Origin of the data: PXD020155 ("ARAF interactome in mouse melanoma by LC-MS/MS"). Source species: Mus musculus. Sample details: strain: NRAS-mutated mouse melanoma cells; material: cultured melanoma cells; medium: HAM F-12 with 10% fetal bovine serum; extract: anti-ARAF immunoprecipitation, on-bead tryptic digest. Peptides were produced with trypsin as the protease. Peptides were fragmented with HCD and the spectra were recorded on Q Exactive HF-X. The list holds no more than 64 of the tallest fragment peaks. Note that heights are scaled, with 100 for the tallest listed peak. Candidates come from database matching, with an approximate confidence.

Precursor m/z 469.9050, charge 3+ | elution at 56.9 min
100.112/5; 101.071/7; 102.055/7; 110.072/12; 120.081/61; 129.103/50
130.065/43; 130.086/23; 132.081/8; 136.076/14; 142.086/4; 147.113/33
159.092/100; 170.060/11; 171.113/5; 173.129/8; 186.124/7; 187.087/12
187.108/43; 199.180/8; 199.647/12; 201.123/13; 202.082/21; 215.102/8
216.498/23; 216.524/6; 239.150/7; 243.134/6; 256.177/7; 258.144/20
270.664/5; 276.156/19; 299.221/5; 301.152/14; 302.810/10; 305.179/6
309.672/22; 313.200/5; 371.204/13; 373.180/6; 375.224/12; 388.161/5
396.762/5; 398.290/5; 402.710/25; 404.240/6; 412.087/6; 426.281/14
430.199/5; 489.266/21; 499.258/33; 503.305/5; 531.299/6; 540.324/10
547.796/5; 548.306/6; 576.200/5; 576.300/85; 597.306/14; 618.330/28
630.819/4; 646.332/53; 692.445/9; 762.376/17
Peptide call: DVRQFWSNVEK (confidence 0.99)
Mods: none
Error: -0.8 ppm
Marked peaks: 101.071 is imm Q; 102.055 is imm E; 120.081 is imm F; 129.103 is y1-H2O; 130.086 is y1-NH3; 147.113 is y1; 159.092 is imm W; 187.108 is a2; 202.082 is int(SN); 215.102 is b2; 256.177 is int(VR); 258.144 is y2-H2O; 276.156 is y2; 301.152 is int(SNV); 371.204 is b3; 373.180 is y6-NH3²⁺; 375.224 is y3; 388.161 is int(WSN); 489.266 is y4; 499.258 is b4; 531.299 is int(VRQF); 576.300 is y5; 597.306 is y9²⁺; 646.332 is b5; 762.376 is y6